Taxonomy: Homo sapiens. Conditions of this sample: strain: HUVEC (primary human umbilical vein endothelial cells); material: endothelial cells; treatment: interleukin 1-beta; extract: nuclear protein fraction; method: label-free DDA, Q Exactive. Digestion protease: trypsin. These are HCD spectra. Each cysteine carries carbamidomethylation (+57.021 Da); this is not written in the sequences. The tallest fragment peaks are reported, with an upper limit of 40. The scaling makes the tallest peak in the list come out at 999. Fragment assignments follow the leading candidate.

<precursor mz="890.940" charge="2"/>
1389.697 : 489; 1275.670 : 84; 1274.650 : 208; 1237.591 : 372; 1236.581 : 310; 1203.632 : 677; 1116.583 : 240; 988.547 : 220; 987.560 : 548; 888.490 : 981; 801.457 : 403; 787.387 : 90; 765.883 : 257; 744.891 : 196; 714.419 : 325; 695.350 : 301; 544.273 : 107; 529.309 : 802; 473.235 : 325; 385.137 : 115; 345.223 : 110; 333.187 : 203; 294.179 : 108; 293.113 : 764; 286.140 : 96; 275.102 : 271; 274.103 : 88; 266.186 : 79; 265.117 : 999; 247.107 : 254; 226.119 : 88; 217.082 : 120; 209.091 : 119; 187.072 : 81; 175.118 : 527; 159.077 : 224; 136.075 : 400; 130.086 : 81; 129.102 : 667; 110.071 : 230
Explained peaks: imm. Y at 136.075, internal-AS at 159.077, y(1) at 175.118, internal-N(+0.98)A at 187.072, internal-SE at 217.082, a(2) at 265.117, internal-N(+0.98)AS at 274.103, b(2)-18 at 275.102, internal-VN(+0.98)A at 286.140, b(2) at 293.113, y(3) at 333.187, y(5) at 529.309, y(14)^2 at 695.350, y(7) at 714.419, y(15)^2 at 744.891, y(8) at 801.457, y(9) at 888.490, y(10) at 987.560, y(12) at 1203.632, y(14) at 1389.697
Candidate sequences:
* EYVN(+0.98)ASEVSSGKPVSAR (confident, 99%)
PTMs: deamidation on N4
Theoretical neutral mass: 1779.8639 Da
Order taken from the database: E1-Y2, N4-A5, S6-E7, G11-K12, P13-V14, S15-A16